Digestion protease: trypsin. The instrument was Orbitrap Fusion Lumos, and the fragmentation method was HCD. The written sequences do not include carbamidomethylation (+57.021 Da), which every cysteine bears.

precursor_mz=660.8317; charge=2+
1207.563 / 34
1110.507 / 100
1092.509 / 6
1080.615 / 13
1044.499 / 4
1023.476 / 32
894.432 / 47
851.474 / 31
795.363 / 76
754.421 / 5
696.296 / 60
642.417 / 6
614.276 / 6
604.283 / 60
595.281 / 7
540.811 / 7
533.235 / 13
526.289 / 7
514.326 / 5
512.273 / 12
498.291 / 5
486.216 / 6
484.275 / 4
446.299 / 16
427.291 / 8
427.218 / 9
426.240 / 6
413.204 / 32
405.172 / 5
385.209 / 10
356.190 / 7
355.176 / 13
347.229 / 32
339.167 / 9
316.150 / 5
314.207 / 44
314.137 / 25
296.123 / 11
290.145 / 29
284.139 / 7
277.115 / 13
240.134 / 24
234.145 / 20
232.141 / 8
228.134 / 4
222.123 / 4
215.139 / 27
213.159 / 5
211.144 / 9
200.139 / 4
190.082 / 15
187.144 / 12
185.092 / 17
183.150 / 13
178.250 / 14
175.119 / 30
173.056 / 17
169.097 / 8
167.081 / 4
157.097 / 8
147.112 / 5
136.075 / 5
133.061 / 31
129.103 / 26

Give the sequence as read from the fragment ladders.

Charge 2+ and m/z 660.8317 put the neutral mass of the precursor at 1319.649 Da.

From the C-terminus, the y series, with water plus one proton (19.018) as its origin:
y1 175.119: +156.101 = R
y2 290.145: +115.026 = D
y3 405.172: +115.027 = D
y4 533.235: +128.063 = Q
y5 696.296: +163.061 = Y
y6 795.363: +99.067 = V
y7 894.432: +99.069 = V
y8 1023.476: +129.044 = E
y9 1110.507: +87.031 = S
y10 1207.563: +97.056 = P
End of the y ladder to MH+: 113.09 = L/I

Starting from a proton (1.007), the b series reads from the N-terminus:
b2 211.144: +210.137 = a gap consistent with L/I + P
b4 427.218: +216.074 = a gap consistent with D + T, or E + S
b5 526.289: +99.071 = V

The peptide comes out as IPSEVVYQDDR, calculated mass 1319.636 Da. Telling L from I takes more than these masses.

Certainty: probable, 90%
What each peak is: 136.075: imm. Y | 157.097: internal-PS-CO | 167.081: internal-PS-H2O | 175.119: y1 | 183.150: a2 | 185.092: internal-PS | 211.144: b2 | 290.145: y2 | 296.123: internal-PSE-H2O | 314.137: internal-PSE | 316.150: internal-SEV | 405.172: y3 | 413.204: internal-PSEV | 427.218: b4 | 498.291: a5 | 512.273: internal-PSEVV | 526.289: b5 | 533.235: y4 | 595.281: y10-H2O²⁺ | 604.283: y10²⁺ | 696.296: y5 | 795.363: y6 | 894.432: y7 | 1023.476: y8 | 1110.507: y9 | 1207.563: y10